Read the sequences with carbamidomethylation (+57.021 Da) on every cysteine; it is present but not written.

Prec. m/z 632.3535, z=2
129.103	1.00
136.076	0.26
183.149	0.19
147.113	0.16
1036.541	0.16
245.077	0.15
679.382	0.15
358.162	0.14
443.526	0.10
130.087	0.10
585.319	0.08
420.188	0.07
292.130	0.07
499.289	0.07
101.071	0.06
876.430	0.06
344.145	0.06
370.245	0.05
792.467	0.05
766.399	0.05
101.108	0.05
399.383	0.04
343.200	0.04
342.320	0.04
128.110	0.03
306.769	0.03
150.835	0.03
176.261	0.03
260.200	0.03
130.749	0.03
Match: KVDEIYQQIK, probability 0.99
PTMs: none | Molecular formula: C57H94N14O18 | Calculated monoisotopic mass: 1262.6871 Da | Explained intensity: 74% | Cleavages seen: 6 of 9 | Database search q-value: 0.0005 | Source protein: ABC transporter substrate-binding protein PnrA-like domain-containing protein (HMPREF9195_00118, A0AA87THL6) | Residues: 339-348 | Neutral mass: 1262.692 Da
Peaks accounted for:
m/z 147.11: y1
m/z 260.20: y2
m/z 679.38: y5
m/z 792.47: y6
m/z 1036.54: y8
m/z 343.20: b3
m/z 585.32: b5
m/z 129.10: y1-H2O
m/z 130.09: y1-NH3
m/z 370.25: y3-H2O
m/z 499.29: y4-NH3
m/z 101.11: a1
m/z 344.15: int. VDE
m/z 358.16: int. DEI
m/z 420.19: int. YQQ
m/z 101.07: imm Q
m/z 136.08: imm Y

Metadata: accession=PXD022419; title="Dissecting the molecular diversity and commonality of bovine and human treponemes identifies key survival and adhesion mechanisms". Sample conditions: material: cell pellet. Proteins were digested with trypsin. Instrument: Q Exactive.